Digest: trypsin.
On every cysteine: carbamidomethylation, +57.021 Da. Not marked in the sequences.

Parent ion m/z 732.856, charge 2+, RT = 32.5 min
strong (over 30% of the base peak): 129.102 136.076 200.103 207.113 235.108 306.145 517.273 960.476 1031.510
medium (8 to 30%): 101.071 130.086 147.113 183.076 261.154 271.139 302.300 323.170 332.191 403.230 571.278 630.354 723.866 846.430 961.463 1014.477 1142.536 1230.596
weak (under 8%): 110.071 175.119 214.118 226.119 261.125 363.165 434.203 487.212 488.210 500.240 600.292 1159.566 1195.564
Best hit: AYAQANDTINAANK (very high, 99%)
Elemental formula: C61H97N19O23 | Explained intensity: 88% | Bonds covered: 11 of 13 | Residues the ladder does not order: A1-Y2, D7-T8
Peak assignments:
- Imm-Q, 101.07
- y1-H2O, 129.10
- y1-NH3, 130.09
- Imm-Y, 136.08
- y1, 147.11
- internal AQ, 200.10
- a2, 207.11
- b2, 235.11
- y2, 261.15
- internal AQA, 271.14
- b3, 306.15
- y3, 332.19
- internal YAQ, 363.17
- y4, 403.23
- b4, 434.20
- b5-NH3, 488.21
- y5-NH3, 500.24
- y5, 517.27
- y11-H2O(2+), 571.28
- y6, 630.35
- y8, 846.43
- y9, 960.48
- y10-NH3, 1014.48
- y10, 1031.51
- y11-NH3, 1142.54
- y11, 1159.57
- y12, 1230.60